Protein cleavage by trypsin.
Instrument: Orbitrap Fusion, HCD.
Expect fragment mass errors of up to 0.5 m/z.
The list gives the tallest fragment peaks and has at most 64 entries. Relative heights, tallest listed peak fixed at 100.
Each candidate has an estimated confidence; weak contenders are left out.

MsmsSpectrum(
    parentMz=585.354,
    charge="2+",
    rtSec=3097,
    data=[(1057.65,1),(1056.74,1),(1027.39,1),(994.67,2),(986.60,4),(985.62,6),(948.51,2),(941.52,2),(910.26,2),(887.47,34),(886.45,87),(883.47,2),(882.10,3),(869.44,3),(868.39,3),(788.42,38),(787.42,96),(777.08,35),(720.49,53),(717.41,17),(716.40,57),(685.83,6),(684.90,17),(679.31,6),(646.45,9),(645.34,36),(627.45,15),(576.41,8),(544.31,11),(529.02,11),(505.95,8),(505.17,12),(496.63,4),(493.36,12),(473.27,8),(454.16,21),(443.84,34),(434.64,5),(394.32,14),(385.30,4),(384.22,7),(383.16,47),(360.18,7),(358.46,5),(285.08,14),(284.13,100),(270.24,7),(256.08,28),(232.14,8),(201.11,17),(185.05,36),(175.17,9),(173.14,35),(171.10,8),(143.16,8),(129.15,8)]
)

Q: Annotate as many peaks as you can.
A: 175.17 is y1, 185.05 is b2, 232.14 is y2, 256.08 is a3, 284.13 is b3, 360.18 is y3, 383.16 is b4, 384.22 is b4 M+1, 394.32 is y8²⁺, 443.84 is y9²⁺, 454.16 is b5, 473.27 is y4, 493.36 is y10²⁺, 529.02 is y11²⁺, 544.31 is y5, 576.41 is precursor-H2O²⁺, 645.34 is y6, 646.45 is y6 M+1, 679.31 is b8-H2O, 716.40 is y7, 717.41 is y7 M+1, 787.42 is y8, 788.42 is y8 M+1, 868.39 is y9-H2O, 886.45 is y9, 887.47 is y9 M+1, 985.62 is y10, 986.60 is y10 M+1

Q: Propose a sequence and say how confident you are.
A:
  (+42.01)-AAVVAATALKGR (99%)

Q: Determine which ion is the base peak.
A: Identity of m/z 284.13: b3 - the first 3 residues (AAV), charge 1+.

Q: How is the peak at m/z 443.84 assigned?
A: The ion y9²⁺ accounts for m/z 443.84: the last 9 residues (VAATALKGR), charge 2+.